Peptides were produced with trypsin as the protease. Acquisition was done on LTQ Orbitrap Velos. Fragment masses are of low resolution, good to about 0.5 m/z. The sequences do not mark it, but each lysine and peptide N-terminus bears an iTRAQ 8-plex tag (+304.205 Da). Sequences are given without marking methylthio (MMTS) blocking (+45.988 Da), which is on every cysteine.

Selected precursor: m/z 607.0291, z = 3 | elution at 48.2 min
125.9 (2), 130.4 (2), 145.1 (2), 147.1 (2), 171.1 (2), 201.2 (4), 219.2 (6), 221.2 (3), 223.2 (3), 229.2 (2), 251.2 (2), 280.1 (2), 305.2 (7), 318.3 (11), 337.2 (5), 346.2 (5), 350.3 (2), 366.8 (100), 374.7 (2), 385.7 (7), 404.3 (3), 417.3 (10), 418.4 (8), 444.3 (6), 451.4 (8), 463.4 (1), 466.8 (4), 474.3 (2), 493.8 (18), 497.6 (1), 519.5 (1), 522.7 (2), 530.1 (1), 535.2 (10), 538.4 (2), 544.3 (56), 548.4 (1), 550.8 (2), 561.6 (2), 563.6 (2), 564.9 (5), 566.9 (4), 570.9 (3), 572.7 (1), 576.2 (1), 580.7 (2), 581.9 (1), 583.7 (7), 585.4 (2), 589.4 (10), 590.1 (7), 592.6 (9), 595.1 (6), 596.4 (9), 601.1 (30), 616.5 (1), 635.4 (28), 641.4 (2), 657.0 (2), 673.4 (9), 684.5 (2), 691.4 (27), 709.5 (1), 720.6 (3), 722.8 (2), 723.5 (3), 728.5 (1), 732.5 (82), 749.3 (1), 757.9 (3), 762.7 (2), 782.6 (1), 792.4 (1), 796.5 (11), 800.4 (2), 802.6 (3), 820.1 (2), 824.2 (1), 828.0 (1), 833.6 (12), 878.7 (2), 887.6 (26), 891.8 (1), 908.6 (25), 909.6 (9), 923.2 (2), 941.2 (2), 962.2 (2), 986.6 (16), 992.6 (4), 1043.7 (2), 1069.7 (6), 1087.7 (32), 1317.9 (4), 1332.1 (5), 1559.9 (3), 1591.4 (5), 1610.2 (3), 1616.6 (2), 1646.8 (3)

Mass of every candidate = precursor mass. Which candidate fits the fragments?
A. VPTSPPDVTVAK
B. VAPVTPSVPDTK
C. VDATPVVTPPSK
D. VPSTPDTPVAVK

C, that is, VDATPVVTPPSK.

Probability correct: 99%
Explained peaks: y1 = 451.4, y3 = 635.4, y3++ = 318.3, y4 = 732.5, y4++ = 366.8, y5 = 833.6, y5++ = 417.3, y6++ = 466.8, y8++ = 564.9, b1 = 404.3, b4 = 691.4, b6 = 887.6, b6++ = 444.3, b7 = 986.6, b7++ = 493.8, b8 = 1087.7, b8++ = 544.3, b4-H2O = 673.4, b8-H2O = 1069.7, b8-H2O++ = 535.2, precursor-H2O+++ = 601.1